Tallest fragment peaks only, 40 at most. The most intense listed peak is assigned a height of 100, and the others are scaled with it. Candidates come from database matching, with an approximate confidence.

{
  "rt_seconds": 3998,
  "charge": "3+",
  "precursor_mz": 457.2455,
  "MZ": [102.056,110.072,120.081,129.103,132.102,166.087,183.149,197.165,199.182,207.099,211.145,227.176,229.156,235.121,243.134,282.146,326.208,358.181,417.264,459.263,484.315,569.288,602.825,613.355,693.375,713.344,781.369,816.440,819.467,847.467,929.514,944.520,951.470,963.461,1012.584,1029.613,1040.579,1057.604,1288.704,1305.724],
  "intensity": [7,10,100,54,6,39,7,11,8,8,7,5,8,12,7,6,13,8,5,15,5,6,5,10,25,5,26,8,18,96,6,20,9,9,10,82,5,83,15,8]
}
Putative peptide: KILEEPHPLM[Oxidation]F
ID confidence: 0.99
PTMs: oxidation on M10; Monoisotopic mass: 1368.7112 Da; Mass error: +2.6 ppm; Intensity explained: 73%; Backbone bonds with an ion: 6 of 10; Source protein: Regulator of G-protein signaling 10 (RGS10, O43665); Residues: 117-127; Measured neutral mass: 1368.715 Da
Fragment ions:
immonium F 120.081
b7 847.467
b9 1057.604
a9 1029.613
y1 166.087
b6-NH3 693.375
b8 944.520
a7 819.467
y4-CH4SO 459.263
PH internal 235.121
b5 613.355
immonium H 110.072
IL-CO internal 199.182
PLM[Oxidation] internal 358.181
PL internal 211.145
immonium E 102.056
PL-CO internal 183.149
LE internal 243.134
b10++ 602.825
b9-NH3 1040.579
b4 484.315
IL internal 227.176

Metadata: The sample derives from Homo sapiens. Recorded for this sample: extract: MHC class I immunoprecipitated peptides. Proteolytic digestion was not part of the sample preparation. Acquired on orbitrap.